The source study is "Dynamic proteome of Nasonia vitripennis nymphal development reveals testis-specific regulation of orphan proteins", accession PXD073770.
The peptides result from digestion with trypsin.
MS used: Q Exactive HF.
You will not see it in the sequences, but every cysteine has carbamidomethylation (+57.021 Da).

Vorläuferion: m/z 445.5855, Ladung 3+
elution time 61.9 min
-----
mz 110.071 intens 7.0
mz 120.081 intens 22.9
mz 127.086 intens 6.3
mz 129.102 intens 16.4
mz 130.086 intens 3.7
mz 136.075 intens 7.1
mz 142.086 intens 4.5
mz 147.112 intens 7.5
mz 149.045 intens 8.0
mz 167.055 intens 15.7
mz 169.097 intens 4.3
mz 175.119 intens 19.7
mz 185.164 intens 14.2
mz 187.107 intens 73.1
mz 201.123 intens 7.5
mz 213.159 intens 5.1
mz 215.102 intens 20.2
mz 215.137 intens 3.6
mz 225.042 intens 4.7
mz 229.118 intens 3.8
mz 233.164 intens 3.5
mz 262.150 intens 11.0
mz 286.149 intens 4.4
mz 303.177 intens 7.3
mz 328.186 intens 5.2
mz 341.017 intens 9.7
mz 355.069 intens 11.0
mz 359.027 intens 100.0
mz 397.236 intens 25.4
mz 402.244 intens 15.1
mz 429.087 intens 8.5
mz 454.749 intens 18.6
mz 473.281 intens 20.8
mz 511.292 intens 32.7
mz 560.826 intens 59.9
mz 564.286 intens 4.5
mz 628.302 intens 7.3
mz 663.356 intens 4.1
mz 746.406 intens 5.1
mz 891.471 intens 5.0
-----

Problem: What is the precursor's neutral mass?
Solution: 1333.735 Da, found by subtracting 1.00728 from the m/z and multiplying the difference by 3.

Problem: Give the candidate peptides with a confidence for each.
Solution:
1. DVVIDIVSYRR | almost certain

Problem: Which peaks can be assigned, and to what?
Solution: 136.075 = immonium Y, 175.119 = y1, 185.164 = int. VI-CO, 187.107 = a2, 201.123 = int. ID-CO, 213.159 = int. VI, 215.102 = b2, 229.118 = int. ID, 328.186 = int. VID, 397.236 = y6 2+, 454.749 = y7 2+, 511.292 = y8 2+, 560.826 = y9 2+, 564.286 = y4-NH3, 663.356 = y5-NH3, 891.471 = y7-NH3

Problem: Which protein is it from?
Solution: 2-oxoglutarate dehydrogenase complex component E1 (A0A7M7QH31), residues 528 to 538; it is shared, with other genes numbering 6.

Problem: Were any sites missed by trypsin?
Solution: Yes, 1: after R10.

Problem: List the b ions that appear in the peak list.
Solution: b2.